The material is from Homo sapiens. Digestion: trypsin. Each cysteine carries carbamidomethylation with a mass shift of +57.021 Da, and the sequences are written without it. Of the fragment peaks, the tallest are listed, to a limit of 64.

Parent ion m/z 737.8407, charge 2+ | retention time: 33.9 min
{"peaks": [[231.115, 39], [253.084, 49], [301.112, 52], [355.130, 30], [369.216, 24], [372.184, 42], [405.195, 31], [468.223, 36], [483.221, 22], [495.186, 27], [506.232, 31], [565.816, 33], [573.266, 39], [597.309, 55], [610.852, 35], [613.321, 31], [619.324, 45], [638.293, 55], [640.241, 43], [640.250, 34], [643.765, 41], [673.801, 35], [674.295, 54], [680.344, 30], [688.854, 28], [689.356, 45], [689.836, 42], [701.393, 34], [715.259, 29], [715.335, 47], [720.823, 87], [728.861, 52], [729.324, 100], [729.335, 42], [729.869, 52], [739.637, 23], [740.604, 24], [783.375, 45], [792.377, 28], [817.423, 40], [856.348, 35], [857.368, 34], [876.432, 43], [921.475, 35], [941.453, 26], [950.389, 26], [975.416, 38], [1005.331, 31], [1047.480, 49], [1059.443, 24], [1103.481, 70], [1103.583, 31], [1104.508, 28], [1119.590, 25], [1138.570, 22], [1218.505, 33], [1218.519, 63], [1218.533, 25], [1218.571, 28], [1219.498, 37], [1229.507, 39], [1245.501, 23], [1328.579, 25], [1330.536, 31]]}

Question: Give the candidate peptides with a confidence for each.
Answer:
  KQDGALY(+79.97)LMAER (confidence 99%)

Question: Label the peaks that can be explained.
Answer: {"internal-QDG": 301.112, "b3": 372.184, "b5-NH3": 483.221, "y4": 506.232, "b6": 613.321, "y5": 619.324, "prec-H3PO4²⁺": 688.854, "prec-H3PO4²⁺ M+1": 689.356, "prec-NH3²⁺": 729.324, "b7": 856.348, "y7": 975.416, "y9": 1103.481, "y10": 1218.519}

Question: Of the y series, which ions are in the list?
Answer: y4, y5, y7, y9 and y10.